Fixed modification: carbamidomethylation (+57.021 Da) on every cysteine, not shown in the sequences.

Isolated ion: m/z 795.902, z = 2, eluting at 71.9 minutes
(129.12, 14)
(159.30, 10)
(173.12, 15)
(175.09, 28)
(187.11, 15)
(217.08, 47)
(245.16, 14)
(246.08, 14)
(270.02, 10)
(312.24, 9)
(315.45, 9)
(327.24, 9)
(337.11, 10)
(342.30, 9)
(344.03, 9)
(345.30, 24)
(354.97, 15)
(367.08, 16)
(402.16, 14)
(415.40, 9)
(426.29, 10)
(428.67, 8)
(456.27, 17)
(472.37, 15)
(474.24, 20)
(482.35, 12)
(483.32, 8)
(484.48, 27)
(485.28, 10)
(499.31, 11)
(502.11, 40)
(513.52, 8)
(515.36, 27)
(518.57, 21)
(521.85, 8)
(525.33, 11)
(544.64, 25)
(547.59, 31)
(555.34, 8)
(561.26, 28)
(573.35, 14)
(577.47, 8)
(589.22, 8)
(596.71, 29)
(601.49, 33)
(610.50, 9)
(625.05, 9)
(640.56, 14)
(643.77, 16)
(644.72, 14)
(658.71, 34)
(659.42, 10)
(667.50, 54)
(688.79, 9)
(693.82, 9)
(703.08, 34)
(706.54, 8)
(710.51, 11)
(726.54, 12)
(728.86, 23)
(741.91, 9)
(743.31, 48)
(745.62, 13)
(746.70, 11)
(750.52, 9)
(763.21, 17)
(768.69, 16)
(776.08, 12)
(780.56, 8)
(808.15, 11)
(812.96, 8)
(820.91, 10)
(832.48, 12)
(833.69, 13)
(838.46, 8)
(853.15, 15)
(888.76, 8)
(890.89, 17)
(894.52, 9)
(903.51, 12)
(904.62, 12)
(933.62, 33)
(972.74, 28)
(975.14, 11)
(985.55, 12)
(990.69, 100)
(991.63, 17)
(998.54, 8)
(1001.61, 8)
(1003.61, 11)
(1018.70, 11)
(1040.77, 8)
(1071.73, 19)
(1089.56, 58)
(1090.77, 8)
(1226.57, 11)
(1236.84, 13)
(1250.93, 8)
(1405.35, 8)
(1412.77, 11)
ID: ADAPFVGTGMEAVVAR (0.99)
Mods: none | Formula: C69H111N19O22S | Calculated monoisotopic mass: 1589.7872 Da | Matched intensity: 35% | Bond coverage: 10 of 15 | Protein's organism: Methylorubrum extorquens
Identified fragments:
ion	m/z
y1	175.09
b2	187.11
a4 or y3-H2O	327.24
b4-H2O	337.11
y3	345.30
y4-H2O	426.29
a5	474.24
b5	502.11
y5	515.36
a6	573.35
b6	601.49
y13-H2O^2 or b7	658.71
y13^2	667.50
y14^2	703.08
y8	832.48
y9	933.62
y10	990.69
y10+i	991.63
y11	1089.56
y12	1236.84

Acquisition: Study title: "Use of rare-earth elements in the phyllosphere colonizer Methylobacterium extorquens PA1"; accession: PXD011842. The sample is from Methylorubrum extorquens PA1. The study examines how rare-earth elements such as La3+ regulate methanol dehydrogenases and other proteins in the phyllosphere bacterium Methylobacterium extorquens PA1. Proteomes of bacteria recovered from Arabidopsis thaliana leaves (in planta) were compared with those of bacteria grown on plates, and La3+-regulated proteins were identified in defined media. Proteolysis: trypsin. Measured on Orbitrap Fusion (HCD). The fragment scans are low resolution (about ±0.5 m/z).